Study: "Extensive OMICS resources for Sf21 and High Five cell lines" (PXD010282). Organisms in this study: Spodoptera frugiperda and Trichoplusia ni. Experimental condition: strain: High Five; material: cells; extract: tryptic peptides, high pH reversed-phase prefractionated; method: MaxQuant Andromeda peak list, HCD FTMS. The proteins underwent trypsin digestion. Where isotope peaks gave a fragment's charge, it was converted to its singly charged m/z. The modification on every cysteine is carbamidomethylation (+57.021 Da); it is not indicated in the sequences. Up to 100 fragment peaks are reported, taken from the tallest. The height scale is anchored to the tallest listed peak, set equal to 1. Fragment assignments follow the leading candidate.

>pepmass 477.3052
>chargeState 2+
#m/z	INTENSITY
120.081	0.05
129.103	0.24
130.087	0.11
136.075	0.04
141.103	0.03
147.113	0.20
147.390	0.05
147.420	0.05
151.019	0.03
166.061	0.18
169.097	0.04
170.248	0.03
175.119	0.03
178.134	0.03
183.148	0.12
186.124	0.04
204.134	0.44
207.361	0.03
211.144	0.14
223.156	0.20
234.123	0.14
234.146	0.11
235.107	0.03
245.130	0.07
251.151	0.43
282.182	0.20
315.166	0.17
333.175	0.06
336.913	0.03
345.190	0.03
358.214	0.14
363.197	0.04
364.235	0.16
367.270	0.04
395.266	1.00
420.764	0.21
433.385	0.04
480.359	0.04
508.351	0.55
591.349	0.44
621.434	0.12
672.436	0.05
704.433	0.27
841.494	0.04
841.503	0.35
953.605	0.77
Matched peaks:
- b4, 395.27
- precursor, 953.61
- b5, 508.35
- y2, 204.13
- y1-H2O, 129.10
- y1, 147.11
- b3, 282.18
- y3-H2O, 315.17
- b6, 621.43
- y1-NH3, 130.09
- y3, 333.18
- y6, 672.44
- a4, 367.27
- y2-H2O, 186.12
Interpretation: AIPLLLEGK
Confidence: very high, 98%
Alternatives: -
Precursor error: +0.1 ppm | Backbone bonds with an ion: 6 of 8 | Measured neutral mass: 952.596 Da